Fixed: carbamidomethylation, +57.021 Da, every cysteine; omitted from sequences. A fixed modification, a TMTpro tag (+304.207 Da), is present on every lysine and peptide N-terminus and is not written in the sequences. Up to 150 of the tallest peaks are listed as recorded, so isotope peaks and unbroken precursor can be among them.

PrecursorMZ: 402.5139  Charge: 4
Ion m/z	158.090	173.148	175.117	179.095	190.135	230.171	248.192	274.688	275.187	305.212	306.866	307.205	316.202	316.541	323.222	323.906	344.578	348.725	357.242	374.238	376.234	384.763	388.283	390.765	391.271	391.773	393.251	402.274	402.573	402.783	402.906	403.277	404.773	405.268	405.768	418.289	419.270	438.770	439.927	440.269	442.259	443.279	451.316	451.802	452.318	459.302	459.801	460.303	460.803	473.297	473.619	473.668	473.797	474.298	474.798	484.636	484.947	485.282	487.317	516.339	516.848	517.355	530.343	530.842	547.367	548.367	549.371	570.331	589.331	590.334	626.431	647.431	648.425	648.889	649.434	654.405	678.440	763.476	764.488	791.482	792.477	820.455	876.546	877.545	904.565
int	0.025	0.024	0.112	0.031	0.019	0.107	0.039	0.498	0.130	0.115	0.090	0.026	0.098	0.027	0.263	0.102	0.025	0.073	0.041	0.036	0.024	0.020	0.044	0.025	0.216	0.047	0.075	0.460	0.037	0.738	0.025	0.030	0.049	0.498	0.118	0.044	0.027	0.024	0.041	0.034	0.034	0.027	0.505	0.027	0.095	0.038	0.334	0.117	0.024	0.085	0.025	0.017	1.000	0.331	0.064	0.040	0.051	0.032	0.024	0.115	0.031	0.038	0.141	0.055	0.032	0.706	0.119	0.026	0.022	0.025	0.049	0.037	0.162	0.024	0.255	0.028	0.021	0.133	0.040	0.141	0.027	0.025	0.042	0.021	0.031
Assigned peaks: y1+ +K at 451.316, y2+ +P at 548.367, y2++ at 274.688, y6++ at 516.339, b6++ at 473.797, b7++ +I at 530.343, intact tag at 305.212, y2++ isotope at 275.187, y1+ isotope at 452.318, b6++ isotope at 474.298, b6++ 2nd isotope at 474.798, b7++ isotope at 530.842, y2+ isotope at 549.371
Best hit: ASLRTLIPK, probability 90%
Modifications: only the fixed ones | Molecular formula: C61[13C]14H133N15[15N]4O18 | Backbone bonds with an ion: 4 of 8

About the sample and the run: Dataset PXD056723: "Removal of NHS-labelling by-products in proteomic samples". Species in the dataset: Homo sapiens and Bos taurus. Experimental condition: strain: Expi293; material: cell line tryptic peptides; treatment: Tris quench. The proteins had been digested by trypsin. Mass spectrometer Orbitrap Ascend, fragmentation HCD.